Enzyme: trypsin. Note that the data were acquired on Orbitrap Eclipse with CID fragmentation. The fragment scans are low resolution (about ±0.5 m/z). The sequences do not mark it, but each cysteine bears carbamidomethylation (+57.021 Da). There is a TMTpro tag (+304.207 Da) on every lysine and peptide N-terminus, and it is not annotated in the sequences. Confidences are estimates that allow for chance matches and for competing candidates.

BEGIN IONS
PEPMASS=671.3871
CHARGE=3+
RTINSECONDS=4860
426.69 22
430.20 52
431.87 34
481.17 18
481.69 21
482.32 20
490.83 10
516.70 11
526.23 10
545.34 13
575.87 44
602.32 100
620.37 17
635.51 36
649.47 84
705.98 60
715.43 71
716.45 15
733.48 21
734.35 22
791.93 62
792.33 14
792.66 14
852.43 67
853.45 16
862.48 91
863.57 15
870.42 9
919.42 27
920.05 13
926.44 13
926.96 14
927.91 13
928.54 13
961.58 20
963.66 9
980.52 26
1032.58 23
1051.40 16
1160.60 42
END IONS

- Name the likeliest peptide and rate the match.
  1) TLTLEVAQHLGDGVVR, 99%

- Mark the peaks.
  y6 (602.32), b5 (862.48), b9 2+ (649.47), y7 (715.43), y8 (852.43), b12 2+ (791.93), b10 2+ (705.98), y4 (430.20), y11 2+ (575.87), b8 (1160.60), b5 2+ (431.87), b15 2+ (919.42), y9 (980.52), b7 (1032.58), b11 2+ (734.35), y8 2+ (426.69), b4 (733.48), b6 (961.58), b3 (620.37), y10 (1051.40), y8 iso1 (853.45), b5 iso1 (863.57), y7 iso1 (716.45), y5 (545.34), y10 2+ (526.23), y9 2+ (490.83), b14 2+ (870.42)

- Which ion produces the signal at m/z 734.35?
  Ion: b11 2+. m/z: 734.35. Corresponds to the first 11 residues (TLTLEVAQHLG), charge 2+.

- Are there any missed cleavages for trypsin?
  No site was missed.

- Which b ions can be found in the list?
  b3, b4, b5, b6, b7, b8, b9, b10, b11, b12, b14 and b15.